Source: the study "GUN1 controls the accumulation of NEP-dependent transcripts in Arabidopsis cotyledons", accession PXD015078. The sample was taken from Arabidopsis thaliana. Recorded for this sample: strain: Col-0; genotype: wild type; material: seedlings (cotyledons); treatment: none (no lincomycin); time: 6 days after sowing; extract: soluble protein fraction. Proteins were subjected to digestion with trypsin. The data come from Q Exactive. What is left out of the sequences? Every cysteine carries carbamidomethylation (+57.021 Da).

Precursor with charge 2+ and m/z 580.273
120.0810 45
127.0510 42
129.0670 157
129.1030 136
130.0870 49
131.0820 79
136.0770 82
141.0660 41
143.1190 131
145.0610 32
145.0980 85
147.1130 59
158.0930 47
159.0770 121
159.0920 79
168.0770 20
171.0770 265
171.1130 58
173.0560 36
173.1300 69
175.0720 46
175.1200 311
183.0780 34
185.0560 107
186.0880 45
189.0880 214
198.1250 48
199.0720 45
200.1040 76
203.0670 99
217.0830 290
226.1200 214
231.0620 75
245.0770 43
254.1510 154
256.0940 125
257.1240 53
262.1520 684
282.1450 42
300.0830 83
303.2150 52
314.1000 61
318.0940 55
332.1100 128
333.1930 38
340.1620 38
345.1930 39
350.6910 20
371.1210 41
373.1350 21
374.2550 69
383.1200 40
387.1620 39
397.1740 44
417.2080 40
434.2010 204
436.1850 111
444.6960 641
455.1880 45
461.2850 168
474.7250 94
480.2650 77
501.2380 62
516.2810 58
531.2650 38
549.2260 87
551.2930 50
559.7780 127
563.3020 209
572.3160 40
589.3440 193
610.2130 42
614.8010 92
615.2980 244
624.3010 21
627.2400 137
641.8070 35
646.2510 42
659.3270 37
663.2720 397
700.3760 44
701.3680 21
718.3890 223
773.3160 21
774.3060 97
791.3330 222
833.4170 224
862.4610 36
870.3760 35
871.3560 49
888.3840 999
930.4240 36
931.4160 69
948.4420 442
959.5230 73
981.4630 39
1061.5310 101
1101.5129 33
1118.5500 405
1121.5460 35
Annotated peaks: 175.1200: y1, 262.1520: y2, 434.2010: y4, 549.2260: y5, 663.2720: y6, 791.3330: y7, 888.3840: y8, 444.6960: y8++, 501.2380: y9++, 159.0770: b2, 158.0930: y1-NH3, 646.2510: y6-NH3, 773.3160: y7-H2O, 774.3060: y7-NH3, 387.1620: y7-H2O++, 870.3760: y8-H2O, 871.3560: y8-NH3, 436.1850: y8-NH3++, 141.0660: b2-H2O, 254.1510: b3-H2O, 131.0820: a2, 340.1620: int(PQN), 455.1880: int(PQND), 627.2400: int(PQNDGD)
Top hit: ASLPQNDGDSR
Probability correct: 99%
Calculated monoisotopic mass: 1158.5265 Da
Matched intensity: 40%
Bonds covered: 8 of 10
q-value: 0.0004
Measured neutral mass: 1158.531 Da
Residues the ladder does not order: A1-S2, G8-D9